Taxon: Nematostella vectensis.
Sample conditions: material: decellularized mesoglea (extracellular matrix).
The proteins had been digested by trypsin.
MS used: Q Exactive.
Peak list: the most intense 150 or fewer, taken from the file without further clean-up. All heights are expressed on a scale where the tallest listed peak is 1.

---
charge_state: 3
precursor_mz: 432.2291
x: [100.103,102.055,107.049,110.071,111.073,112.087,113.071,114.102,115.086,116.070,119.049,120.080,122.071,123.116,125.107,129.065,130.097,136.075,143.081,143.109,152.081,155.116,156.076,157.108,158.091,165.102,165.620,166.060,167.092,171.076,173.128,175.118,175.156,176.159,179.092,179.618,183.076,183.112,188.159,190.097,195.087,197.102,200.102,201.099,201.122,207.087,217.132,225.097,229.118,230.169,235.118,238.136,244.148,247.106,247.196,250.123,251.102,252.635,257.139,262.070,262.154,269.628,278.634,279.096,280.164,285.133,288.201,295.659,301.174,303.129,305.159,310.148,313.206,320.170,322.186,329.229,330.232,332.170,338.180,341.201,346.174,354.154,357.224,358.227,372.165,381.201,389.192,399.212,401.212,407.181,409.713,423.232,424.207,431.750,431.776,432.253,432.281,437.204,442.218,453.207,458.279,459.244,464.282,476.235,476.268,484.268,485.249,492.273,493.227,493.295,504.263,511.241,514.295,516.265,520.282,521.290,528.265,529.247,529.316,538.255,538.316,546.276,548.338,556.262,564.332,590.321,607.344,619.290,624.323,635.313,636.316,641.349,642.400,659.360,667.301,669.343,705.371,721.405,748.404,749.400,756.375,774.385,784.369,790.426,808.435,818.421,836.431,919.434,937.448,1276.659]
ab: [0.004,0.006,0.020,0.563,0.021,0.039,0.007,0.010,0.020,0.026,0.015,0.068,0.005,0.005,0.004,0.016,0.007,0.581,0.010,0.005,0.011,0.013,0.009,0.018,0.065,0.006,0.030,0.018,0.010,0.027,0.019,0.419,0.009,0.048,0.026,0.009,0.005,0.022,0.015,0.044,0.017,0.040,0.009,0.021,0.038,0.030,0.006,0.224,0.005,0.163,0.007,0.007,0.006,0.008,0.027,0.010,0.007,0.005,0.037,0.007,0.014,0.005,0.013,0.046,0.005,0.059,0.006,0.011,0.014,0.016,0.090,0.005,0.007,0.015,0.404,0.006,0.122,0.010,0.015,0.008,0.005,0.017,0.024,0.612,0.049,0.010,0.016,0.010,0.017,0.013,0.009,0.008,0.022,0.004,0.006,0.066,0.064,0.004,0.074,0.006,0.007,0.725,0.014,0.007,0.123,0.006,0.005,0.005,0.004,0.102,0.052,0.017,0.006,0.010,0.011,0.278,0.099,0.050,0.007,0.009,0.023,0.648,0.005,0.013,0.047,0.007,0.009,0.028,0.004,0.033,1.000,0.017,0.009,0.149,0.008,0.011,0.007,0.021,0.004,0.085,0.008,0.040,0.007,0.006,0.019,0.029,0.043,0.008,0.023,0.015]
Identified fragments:
175.118  y1 +R
322.186  y2 +F
459.244  y3 +H
546.276  y4 +S
659.360  y5 +L
774.385  y6 +D
937.448  y7 +Y
358.227  b1 +(+229.16)-Q
521.290  b2 +Y
636.316  b3 +D
749.400  b4 +L
836.431  b5 +S
157.108  y1-H2O
158.091  y1-NH3
305.159  y2-NH3
442.218  y3-NH3
528.265  y4-H2O
529.247  y4-NH3
641.349  y5-H2O
756.375  y6-H2O
919.434  y7-H2O
504.263  b2-NH3
619.290  b3-NH3
818.421  b5-H2O
330.232  a1
493.295  a2
721.405  a4
808.435  a5
173.128  LS-CO internal
183.112  LS-H2O internal
197.102  SH-CO internal
201.122  LS internal
207.087  SH-H2O internal
225.097  SH internal
229.118  DL internal
251.102  YD-CO internal
257.139  HF-CO internal
279.096  YD internal
285.133  HF internal
320.170  LSH-H2O internal
338.180  LSH internal
354.154  SHF-H2O internal
372.165  SHF internal
453.207  DLSH internal
485.249  LSHF internal
110.071  Imm-H
112.087  Imm-R-NH3
120.080  Imm-F
136.075  Imm-Y
230.169  tag ion
111.073  Imm-H 13C
Call: (+229.16)-QYDLSHFR (99%)
Mods: a TMT 6/10/11-plex tag on the N-terminus
Precursor mass error: -1.1 ppm
Intensity explained: 84%
Backbone bonds with an ion: 7 of 7
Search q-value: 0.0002
Protein: Acyl-CoA synthetase short-chain family member 3, mitochondrial (NEMVEDRAFT_v1g158601, A7RH51)
Residues: 406-413
Taxon: Nematostella vectensis
Order taken from the database: none